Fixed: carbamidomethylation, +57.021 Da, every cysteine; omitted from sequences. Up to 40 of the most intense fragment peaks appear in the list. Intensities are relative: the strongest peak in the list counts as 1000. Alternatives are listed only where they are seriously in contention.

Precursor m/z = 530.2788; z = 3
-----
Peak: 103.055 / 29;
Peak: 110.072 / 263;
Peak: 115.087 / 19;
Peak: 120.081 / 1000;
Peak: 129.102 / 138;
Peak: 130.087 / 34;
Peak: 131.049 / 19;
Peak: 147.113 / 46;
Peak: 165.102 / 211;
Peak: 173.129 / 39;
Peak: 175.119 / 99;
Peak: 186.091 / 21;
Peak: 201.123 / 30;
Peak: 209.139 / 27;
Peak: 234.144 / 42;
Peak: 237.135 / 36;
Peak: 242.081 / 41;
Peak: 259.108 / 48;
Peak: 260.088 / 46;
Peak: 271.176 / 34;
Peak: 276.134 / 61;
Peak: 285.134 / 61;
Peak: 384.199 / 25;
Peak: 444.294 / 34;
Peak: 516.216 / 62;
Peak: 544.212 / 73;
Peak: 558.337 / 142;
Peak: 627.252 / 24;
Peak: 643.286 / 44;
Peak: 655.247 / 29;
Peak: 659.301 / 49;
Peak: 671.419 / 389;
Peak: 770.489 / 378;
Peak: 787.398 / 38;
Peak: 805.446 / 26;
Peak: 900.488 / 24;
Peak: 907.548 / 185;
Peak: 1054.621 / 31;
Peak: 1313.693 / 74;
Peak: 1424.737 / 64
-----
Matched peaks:
y1 +R	175.119
y4 +GVL	444.294
y5 +N	558.337
y6 +I	671.419
y7 +V	770.489
y8 +H	907.548
y9 +F	1054.621
y12 +SGD	1313.693
b2 +FQ	276.134
y2-NH3	271.176
y13-NH3	1424.737
b2-NH3	259.108
internal HV-CO	209.139
internal HV	237.135
internal SGD	260.088
internal FH	285.134
immonium H	110.072
immonium F	120.081
Best candidate: FQSGDFHVINGVLR
Confidence: near certain
Close rivals: none in contention
Modifications: none; Precursor error: -0.8 ppm; Matched intensity: 74%; Backbone bonds with an ion: 8 of 13; Observed mass: 1587.815 Da

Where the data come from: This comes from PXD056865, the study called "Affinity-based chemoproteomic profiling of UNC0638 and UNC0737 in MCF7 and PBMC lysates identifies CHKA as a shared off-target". Sampled organism(s): Homo sapiens. Experimental condition: strain: MCF7; material: whole cell lysate; extract: affinity pull-down on immobilised UNC0965 (biotinylated UNC0638). The proteins were cleaved with trypsin. What were the spectra measured on? Q Exactive. Fragment m/z values are singly charged equivalents where a charge could be assigned, and as recorded otherwise.